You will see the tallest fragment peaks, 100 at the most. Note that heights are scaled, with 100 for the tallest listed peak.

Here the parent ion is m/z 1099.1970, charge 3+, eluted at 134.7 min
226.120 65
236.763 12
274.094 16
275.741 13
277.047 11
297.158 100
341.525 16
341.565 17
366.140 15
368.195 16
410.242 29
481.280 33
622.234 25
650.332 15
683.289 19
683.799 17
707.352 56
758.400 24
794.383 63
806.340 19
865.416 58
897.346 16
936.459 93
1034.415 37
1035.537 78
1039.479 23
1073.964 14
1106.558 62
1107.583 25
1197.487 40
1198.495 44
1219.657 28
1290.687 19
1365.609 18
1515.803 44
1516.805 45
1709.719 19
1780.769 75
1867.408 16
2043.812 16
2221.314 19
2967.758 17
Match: FC(cam)QE(cam)FQHYPAMGGVAPQALAVAASGPGSSFR
Probability correct: 40%
Alternatives: (cam)-FC(cam)QEFQHYPAMGGVAPQALAVAASGPGSSFR (confidence 20%)
Measured neutral mass: 3294.569 Da
Ions assigned (first sequence): 650.332 (y6), 707.352 (y7 +G), 794.383 (y8 +S), 865.416 (y9 +A), 936.459 (y10 +A), 1035.537 (y11 +V), 1106.558 (y12 +A), 1219.657 (y13 +L), 1290.687 (y14 +A), 1515.803 (y16 +PQ), 758.400 (y16^2), 622.234 (b4), 897.346 (b6 +FQ), 1034.415 (b7 +H), 1197.487 (b8 +Y), 683.289 (b10^2 +PA), 1709.719 (b14), 1780.769 (b15 +A), 226.120 (internal PQ), 297.158 (internal APQ), 368.195 (internal APQA), 410.242 (internal PQAL), 481.280 (internal PQALA), 1198.495 (b8 13C), 1516.805 (y16 13C)

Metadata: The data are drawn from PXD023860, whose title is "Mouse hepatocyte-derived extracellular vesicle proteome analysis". Sample source (organism): Mus musculus. Study of the proteome of extracellular vesicles released by wild-type mouse AML12 hepatocytes, examining fibronectin (FN1) as an EV constituent. EVs were purified from serum-free conditioned medium by differential ultracentrifugation and analysed by shotgun proteomics; no comparison groups are present in the deposited runs. The sample: strain: AML12; material: extracellular vesicles from hepatocyte conditioned medium; genotype: wild type; medium: serum-free medium; time: 48 h conditioning; extract: ultracentrifugation EV pellet. Proteins were subjected to digestion with trypsin. Tandem mass spectra were obtained on Q Exactive.